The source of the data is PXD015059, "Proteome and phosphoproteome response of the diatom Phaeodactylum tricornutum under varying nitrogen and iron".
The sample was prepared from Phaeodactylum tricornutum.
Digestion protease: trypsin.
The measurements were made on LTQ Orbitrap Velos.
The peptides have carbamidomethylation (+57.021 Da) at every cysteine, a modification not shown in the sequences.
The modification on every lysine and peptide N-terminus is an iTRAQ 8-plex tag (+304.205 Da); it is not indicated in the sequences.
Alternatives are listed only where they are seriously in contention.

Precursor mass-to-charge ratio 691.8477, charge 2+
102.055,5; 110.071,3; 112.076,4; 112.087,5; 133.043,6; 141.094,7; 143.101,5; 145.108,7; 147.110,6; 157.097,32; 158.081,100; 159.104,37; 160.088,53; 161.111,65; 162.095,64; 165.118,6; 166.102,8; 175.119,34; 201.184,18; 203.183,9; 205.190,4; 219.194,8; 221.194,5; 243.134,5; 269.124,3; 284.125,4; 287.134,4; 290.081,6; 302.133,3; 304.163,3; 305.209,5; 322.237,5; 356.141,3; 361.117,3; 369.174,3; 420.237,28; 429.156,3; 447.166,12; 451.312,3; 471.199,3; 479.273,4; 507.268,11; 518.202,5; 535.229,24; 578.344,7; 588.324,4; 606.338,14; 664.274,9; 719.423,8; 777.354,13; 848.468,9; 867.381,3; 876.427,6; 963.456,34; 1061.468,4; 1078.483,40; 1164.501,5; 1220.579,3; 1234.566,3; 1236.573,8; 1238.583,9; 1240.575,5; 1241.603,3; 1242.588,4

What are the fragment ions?
175.119 y1
304.163 y2
535.229 y4
664.274 y5
777.354 y6
876.427 y7
963.456 y8
420.237 b1
507.268 b2
606.338 b3
719.423 b4
848.468 b5
287.134 y2-NH3
447.166 y3-NH3
518.202 y4-NH3
588.324 b3-H2O
479.273 a2
578.344 a3
361.117 int(EAC)
102.055 imm(E)
112.087 imm(R-NH3)
133.043 imm(C(cam))

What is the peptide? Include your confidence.
DSVIEACER
Match confidence: 0.99
Not ruled out: nothing close

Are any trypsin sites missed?
No missed cleavages.

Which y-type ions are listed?
y1, y2, y4, y5, y6, y7 and y8.

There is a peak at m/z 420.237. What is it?
The annotation at m/z 420.237 is b1, which stands for the first residue (D), charge 1+.

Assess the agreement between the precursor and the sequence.
Error in ppm: -0.4 (calculated m/z 691.8480).